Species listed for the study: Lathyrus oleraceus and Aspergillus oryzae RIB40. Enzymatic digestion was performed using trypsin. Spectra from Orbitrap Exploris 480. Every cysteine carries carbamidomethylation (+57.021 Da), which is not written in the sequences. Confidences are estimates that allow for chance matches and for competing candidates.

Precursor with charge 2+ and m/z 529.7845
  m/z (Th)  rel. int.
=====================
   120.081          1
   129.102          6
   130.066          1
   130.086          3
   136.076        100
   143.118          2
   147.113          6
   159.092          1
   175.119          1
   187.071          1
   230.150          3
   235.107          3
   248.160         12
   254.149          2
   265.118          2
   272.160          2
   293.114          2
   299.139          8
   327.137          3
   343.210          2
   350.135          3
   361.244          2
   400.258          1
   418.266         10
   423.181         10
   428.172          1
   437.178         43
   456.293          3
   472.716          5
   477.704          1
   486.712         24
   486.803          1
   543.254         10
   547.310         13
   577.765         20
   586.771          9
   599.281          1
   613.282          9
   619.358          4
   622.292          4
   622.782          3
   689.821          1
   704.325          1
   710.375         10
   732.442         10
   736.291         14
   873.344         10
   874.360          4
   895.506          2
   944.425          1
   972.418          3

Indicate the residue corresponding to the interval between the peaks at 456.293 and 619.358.
It works out to 163.065, which fits tyrosine (Y) (residue mass 163.063).

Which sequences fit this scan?
YYLYLPAR (prob. 99%)

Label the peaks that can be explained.
136.076 imm. Y, 175.119 y1, 299.139 a2, 327.137 b2, 343.210 y3, 456.293 y4, 619.358 y5, 732.442 y6, 895.506 y7
Likely also present: DRGEYDHVISAYYEGLTK, charge 4, m/z 529.75; its peaks: 147.113 y1, 248.160 y2, 361.244 y3, 418.266 y4, 547.310 y5, 710.375 y6, 736.291 b6, 972.418 b8